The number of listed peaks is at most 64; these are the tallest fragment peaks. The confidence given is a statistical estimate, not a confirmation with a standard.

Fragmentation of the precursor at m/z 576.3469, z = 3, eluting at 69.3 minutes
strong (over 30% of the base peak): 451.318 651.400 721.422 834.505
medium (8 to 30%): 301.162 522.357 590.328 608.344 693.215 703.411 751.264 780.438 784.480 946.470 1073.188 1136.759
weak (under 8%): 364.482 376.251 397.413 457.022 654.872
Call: [TMTpro]-AMTILLEEAK[TMTpro] (high, 99%)
Mods: a TMTpro tag on the N-terminus and a TMTpro tag on K10 | Molecular formula: C65[13C]14H137N13[15N]4O22S | Error: -0.4 ppm | Explained intensity: 74% | Bonds covered: 8 of 9 | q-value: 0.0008 | Protein: Double-stranded RNA-specific adenosine deaminase (ADAR, P55265) | Residues: 565-574 | Measured neutral mass: 1726.019 Da | Order taken from the database: M2-T3
Identified fragments:
451.32  y1
522.36  y2
651.40  y3
780.44  y4
376.25  b1
608.34  b3
721.42  b4
834.51  b5
590.33  b3-H2O
703.41  b4-H2O

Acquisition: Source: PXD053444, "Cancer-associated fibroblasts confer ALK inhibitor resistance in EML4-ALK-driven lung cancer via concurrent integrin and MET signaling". Sample organism: Homo sapiens. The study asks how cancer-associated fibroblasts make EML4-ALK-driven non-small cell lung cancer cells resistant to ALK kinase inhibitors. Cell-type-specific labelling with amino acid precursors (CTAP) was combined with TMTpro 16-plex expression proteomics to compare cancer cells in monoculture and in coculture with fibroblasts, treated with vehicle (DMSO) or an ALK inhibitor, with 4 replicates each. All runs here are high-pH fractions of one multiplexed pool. Conditions of this sample: run type: fraction series; extract: whole proteome (no phospho-enrichment); tmt channels: vehicle (DMSO) or ALK inhibitor (AL1), monoculture or coculture with fibroblasts, 4 replicates each; fraction: 18. Proteins were subjected to digestion with trypsin. Measurements were performed with Q Exactive as the instrument.